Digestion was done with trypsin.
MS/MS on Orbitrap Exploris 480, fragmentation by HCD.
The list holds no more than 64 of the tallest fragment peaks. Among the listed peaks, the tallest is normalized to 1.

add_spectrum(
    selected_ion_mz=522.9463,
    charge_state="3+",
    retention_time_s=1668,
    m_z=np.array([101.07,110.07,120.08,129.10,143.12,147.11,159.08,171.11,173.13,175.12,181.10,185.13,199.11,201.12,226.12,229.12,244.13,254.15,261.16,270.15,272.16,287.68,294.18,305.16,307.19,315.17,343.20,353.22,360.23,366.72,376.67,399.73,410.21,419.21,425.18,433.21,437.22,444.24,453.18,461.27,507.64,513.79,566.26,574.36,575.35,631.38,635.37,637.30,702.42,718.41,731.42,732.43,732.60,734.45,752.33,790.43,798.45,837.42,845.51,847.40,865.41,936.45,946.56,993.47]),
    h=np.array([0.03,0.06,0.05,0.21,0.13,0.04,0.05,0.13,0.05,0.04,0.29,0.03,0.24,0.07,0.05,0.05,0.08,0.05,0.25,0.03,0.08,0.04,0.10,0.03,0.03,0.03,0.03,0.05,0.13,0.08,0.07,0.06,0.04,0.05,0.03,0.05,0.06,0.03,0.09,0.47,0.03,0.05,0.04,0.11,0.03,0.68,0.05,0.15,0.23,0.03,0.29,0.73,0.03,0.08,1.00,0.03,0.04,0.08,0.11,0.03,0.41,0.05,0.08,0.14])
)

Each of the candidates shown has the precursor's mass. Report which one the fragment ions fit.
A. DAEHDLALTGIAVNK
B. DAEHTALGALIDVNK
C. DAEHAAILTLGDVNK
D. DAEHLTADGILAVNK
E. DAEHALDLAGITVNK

It is E, DAEHALDLAGITVNK.

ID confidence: high
Fragment assignments: immonium H = 110.07, y1-H2O = 129.10, int. GI-CO = 143.12, y1 = 147.11, a2 = 159.08, int. GI = 171.11, int. TV-CO = 173.13, int. AL = 185.13, int. TV = 201.12, int. LD = 229.12, y2-NH3 = 244.13, int. GIT-H2O = 254.15, y2 = 261.16, int. GIT = 272.16, y5²⁺ = 287.68, y6-H2O²⁺ = 307.19, int. TVN = 315.17, y3-NH3 = 343.20, y3 = 360.23, b7²⁺ = 376.67, a4 = 425.18, b8²⁺ = 433.21, int. HALD = 437.22, b4 = 453.18, y4 = 461.27, y5 = 574.36, y6 = 631.38, b6 = 637.30, y7 = 702.42, b7 = 752.33, a8 = 837.42, b8-H2O = 847.40, b8 = 865.41, b9 = 936.45, b10 = 993.47